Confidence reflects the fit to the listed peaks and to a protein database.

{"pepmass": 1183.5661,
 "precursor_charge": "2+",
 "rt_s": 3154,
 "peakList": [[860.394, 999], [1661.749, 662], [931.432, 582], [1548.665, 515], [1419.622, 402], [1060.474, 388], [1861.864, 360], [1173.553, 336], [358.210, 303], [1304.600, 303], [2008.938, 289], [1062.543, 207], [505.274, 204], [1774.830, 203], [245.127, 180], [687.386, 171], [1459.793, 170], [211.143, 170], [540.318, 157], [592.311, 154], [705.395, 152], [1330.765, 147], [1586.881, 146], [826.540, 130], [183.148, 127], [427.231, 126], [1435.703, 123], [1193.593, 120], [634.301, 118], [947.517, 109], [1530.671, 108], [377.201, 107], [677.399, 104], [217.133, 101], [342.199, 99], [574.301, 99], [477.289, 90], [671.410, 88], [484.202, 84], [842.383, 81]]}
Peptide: FPIFSILEDMLEAPEEQTEK [90%]
Modified residues: none
Share of listed intensity explained: 83%
Taxon: Arabidopsis thaliana
Neutral mass: 2365.118 Da
Order not fixed by the main ion series: F1-P2, P14-E15, E16-Q17, T18-K20
Peak labels:
| m/z | ion |
|---|---|
| 183.148 | int PI-CO |
| 211.143 | int PI |
| 217.133 | a2+ |
| 245.127 | b2+ |
| 358.210 | b3+ |
| 377.201 | y3+ |
| 484.202 | int PEEQ |
| 505.274 | b4+ |
| 574.301 | b5-H2O+ |
| 592.311 | b5+ |
| 634.301 | y5+ |
| 671.410 | int PIFSIL |
| 677.399 | a6+ |
| 687.386 | b6-H2O+ |
| 705.395 | b6+ |
| 842.383 | y7-H2O+ |
| 860.394 | y7+ |
| 931.432 | y8+ |
| 947.517 | b8+ |
| 1060.474 | y9+ |
| 1062.543 | b9+ |
| 1173.553 | y10+ |
| 1193.593 | b10+ |
| 1304.600 | y11+ |
| 1419.622 | y12+ |
| 1435.703 | b12+ |
| 1548.665 | y13+ |
| 1661.749 | y14+ |
| 1774.830 | y15+ |
| 2008.938 | y17+ |

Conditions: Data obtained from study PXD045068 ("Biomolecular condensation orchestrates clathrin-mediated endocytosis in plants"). In terms of species, the sample is from Arabidopsis thaliana. Sample details: strain: PSB-D; material: cell suspension culture. Enzyme used for proteolysis: trypsin. Which instrument? Q Exactive.